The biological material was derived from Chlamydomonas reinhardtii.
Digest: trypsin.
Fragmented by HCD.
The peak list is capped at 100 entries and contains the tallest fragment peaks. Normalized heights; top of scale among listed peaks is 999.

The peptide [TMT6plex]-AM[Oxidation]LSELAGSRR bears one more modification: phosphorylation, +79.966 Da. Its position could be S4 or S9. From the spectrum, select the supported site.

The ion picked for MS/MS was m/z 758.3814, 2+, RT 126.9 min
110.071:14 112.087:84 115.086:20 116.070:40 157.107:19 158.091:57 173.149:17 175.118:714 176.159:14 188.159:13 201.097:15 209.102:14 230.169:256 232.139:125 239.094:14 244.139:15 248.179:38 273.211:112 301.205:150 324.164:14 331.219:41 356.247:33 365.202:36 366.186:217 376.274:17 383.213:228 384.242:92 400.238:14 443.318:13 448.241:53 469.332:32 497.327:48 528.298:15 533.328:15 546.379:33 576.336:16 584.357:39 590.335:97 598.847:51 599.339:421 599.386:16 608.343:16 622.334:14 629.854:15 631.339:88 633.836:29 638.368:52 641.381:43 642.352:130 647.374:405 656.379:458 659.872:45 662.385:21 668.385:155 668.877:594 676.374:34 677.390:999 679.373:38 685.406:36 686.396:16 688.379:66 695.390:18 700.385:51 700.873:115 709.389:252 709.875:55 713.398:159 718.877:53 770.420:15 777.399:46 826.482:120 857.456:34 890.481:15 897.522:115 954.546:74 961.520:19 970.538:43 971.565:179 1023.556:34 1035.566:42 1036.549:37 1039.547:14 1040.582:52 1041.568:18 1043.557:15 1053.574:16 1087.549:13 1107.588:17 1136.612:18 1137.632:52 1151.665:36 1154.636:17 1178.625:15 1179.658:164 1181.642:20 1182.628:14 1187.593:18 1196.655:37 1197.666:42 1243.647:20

Checked against b5 at 777.399, b6 at 890.481 and b7 at 961.520: S9 fits, no fit for S4. [TMT6plex]-AM[Oxidation]LSELAGS[Phospho]RR, with S9 as the site.

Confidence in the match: firm
Labelled peaks:
112.087,imm. R-NH3
157.107,y1-H2O
158.091,y1-NH3
175.118,y1
230.169,intact tag
273.211,a1
301.205,b1
331.219,y2
384.242,b2-CH4SO
400.238,y3-H3PO4
448.241,b2
497.327,b3-CH4SO
528.298,y5-H3PO4
533.328,a3
584.357,b4-CH4SO
622.334,b10-H3PO4++
641.381,y6-H3PO4
709.389,p-H3PO4++
713.398,b5-CH4SO
770.420,y7-H3PO4
777.399,b5
826.482,b6-CH4SO
857.456,y8-H3PO4
890.481,b6
897.522,b7-CH4SO
954.546,b8-CH4SO
961.520,b7
970.538,y9-H3PO4